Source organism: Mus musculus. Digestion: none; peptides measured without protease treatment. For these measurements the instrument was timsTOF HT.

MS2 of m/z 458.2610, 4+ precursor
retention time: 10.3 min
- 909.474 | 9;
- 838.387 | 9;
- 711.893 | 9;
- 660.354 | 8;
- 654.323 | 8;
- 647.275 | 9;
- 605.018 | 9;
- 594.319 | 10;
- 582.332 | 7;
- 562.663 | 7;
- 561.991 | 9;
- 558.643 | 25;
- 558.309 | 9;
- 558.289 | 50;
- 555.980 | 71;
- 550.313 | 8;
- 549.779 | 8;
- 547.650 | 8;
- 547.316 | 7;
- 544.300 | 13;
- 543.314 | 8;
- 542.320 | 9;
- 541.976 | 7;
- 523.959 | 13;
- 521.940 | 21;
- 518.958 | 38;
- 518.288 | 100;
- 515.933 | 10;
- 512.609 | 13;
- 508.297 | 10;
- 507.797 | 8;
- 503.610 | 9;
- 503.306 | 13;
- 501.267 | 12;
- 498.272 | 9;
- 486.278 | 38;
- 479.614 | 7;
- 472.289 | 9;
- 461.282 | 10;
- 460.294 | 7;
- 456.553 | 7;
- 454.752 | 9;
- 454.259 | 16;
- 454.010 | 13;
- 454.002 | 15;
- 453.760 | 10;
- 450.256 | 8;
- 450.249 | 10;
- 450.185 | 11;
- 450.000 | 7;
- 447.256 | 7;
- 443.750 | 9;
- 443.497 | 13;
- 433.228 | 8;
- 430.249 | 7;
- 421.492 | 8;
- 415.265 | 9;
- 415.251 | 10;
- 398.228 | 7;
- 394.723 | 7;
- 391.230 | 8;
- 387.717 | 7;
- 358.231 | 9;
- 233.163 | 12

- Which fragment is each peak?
  503.306 → y4
358.231 → y6++ +VL
415.251 → y7++ +N
507.797 → y9++ +AN
523.959 → y13+++
421.492 → y14++++ +I
660.354 → b5
501.267 → b8++ +RAN
558.289 → b9++ +N
518.958 → b13+++
486.278 → y4-NH3
549.779 → b9-NH3++
233.163 → a2
453.760 → p-H2O++++
454.002 → p-NH3++++
454.010 → p-H2O++++ 13C
454.259 → p-H2O++++ 13C2
508.297 → y9++ 13C

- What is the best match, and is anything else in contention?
  FINRERANNVLARTR
Chance of being right: 0.99
Other contenders: -